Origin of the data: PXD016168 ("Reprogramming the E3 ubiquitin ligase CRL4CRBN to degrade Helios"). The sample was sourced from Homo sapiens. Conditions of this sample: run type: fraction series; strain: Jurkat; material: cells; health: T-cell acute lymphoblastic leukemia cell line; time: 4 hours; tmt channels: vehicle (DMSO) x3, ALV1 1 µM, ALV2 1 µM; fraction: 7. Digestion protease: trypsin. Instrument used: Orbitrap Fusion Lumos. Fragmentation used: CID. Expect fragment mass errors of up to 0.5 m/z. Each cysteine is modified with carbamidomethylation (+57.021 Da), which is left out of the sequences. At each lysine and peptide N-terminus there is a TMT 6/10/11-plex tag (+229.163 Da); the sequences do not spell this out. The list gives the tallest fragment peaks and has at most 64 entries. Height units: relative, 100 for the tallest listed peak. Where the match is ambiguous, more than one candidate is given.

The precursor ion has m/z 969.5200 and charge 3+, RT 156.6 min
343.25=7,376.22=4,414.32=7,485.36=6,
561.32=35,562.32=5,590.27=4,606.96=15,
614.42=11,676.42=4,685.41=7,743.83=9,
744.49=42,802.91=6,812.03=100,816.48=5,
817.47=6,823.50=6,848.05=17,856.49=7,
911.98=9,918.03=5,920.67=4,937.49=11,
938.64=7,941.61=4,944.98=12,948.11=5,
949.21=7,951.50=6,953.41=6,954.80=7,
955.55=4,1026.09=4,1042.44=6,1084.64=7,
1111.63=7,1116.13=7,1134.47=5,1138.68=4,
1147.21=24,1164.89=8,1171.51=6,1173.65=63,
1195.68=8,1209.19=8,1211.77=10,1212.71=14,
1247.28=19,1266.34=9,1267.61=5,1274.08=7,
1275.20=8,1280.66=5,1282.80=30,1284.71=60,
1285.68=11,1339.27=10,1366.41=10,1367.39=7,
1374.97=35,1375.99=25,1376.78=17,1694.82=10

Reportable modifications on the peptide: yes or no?
None to report.

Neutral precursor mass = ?
The expression (m/z − 1.00728) × 3 evaluates to 2905.538 Da.

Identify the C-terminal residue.
Lysine, K.

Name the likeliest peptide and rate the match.
LAAEAGNVTRPPTDLSFNFDANK
ID confidence: 99%

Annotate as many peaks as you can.
343.25 b(1), 376.22 y(1), 414.32 b(2), 485.36 b(3), 561.32 y(3), 562.32 y(3) isotope, 606.96 b(10)++, 614.42 b(4), 676.42 y(4), 685.41 b(5), 802.91 b(14)-H2O++, 812.03 b(14)++, 823.50 y(5), 848.05 y(13)++, 856.49 b(7), 911.98 b(16)++, 937.49 y(6), 938.64 y(6) isotope, 955.55 b(8), 1026.09 y(16)++, 1084.64 y(7), 1111.63 y(18)++, 1116.13 b(19)++, 1147.21 y(19)++, 1171.51 y(8), 1173.65 b(20)++, 1195.68 b(10)-NH3, 1209.19 b(21)++, 1211.77 y(20)++, 1212.71 b(10), 1247.28 y(21)++, 1266.34 b(22)++, 1267.61 y(9)-NH3, 1282.80 y(22)++, 1284.71 y(9), 1285.68 y(9) isotope, 1694.82 y(13)

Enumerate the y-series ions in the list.
y1, y3, y4, y5, y6, y7, y8, y9, y13, y16, y18, y19, y20, y21 and y22.

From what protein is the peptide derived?
Dystrobrevin beta (DTNB, O60941), residues 412 to 434.